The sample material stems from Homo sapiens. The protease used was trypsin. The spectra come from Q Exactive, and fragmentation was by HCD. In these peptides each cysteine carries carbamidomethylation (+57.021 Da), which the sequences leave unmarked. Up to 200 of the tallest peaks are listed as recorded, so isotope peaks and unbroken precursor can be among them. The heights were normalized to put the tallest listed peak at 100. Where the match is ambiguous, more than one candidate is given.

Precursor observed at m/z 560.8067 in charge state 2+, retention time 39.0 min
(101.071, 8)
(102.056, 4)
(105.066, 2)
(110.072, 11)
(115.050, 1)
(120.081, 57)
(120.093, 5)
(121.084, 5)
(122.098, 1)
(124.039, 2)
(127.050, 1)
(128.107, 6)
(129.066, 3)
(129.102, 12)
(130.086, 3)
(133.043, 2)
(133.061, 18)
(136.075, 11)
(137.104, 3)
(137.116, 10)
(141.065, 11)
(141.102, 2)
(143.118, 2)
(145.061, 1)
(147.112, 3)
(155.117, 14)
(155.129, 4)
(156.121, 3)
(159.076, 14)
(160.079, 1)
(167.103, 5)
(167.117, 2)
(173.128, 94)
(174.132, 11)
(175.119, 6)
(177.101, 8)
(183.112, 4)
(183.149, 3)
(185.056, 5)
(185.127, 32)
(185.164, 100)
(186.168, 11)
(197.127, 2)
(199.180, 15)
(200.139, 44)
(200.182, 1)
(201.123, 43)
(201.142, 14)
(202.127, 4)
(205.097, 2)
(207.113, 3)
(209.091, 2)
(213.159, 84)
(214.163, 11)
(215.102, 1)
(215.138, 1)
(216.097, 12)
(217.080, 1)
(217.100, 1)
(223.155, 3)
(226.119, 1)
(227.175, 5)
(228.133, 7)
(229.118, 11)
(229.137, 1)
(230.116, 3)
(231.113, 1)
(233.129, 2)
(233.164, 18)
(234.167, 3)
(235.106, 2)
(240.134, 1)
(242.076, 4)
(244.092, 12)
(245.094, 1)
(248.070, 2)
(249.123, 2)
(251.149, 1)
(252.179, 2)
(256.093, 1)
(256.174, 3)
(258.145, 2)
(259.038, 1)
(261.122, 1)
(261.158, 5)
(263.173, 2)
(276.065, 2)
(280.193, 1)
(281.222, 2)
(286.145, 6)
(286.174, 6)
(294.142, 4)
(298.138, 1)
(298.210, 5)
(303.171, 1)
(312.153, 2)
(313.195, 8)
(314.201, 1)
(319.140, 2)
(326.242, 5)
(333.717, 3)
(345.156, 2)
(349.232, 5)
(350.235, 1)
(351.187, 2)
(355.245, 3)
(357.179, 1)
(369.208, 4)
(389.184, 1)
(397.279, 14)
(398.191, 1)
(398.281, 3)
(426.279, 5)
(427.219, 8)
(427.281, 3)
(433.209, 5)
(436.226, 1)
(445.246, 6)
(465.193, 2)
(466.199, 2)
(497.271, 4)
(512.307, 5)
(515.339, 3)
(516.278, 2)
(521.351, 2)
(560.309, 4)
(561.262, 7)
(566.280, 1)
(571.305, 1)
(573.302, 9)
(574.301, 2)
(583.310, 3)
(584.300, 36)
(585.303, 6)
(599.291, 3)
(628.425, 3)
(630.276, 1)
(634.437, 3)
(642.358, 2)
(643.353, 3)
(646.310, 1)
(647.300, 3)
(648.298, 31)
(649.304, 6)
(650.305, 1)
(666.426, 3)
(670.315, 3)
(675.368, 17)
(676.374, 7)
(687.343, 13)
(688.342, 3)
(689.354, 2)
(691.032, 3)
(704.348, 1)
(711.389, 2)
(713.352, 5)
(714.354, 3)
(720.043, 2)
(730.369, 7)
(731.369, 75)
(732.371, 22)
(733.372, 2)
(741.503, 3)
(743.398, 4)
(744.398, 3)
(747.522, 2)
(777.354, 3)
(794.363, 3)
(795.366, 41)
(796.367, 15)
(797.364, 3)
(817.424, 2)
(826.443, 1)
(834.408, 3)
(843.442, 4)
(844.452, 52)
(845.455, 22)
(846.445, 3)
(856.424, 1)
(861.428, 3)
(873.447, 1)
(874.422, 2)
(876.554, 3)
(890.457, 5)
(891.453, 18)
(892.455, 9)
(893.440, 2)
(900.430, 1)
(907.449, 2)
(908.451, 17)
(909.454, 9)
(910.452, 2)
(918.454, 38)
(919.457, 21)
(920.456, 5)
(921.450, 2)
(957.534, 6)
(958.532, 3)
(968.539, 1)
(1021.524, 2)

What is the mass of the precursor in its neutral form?
Result 1119.599 Da; calc: (m/z − 1.00728) × 2.

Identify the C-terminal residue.
Arginine, i.e. R.

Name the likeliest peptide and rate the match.
VLIFSQM[Oxidation]TR[Label:13C(6)15N(4)] (very strong)

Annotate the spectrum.
185.164: a2
213.159: b2
731.369: y6-CH4SO
120.081: imm. F
844.452: y7-CH4SO
795.366: y6
584.300: y5-CH4SO
185.127: y1
648.298: y5
845.455: y7-CH4SO 13C
732.371: y6-CH4SO 13C
908.451: y7
796.367: y6 13C
186.168: a2 13C
214.163: b2 13C
909.454: y7 13C
101.071: imm. Q
649.304: y5 13C
957.534: y8-CH4SO
585.303: y5-CH4SO 13C
286.174: y2
326.242: b3
433.209: y3
121.084: imm. F 13C
497.271: y4-CH4SO
369.208: y3-CH4SO
797.364: y6 13C2
958.532: y8-CH4SO 13C
777.354: y6-H2O
1021.524: y8
167.117: y1-H2O
733.372: y6-CH4SO 13C2
910.452: y7 13C2
817.424: b7-H2O
398.191: y6^2
389.184: y6-H2O^2
650.305: y5 13C2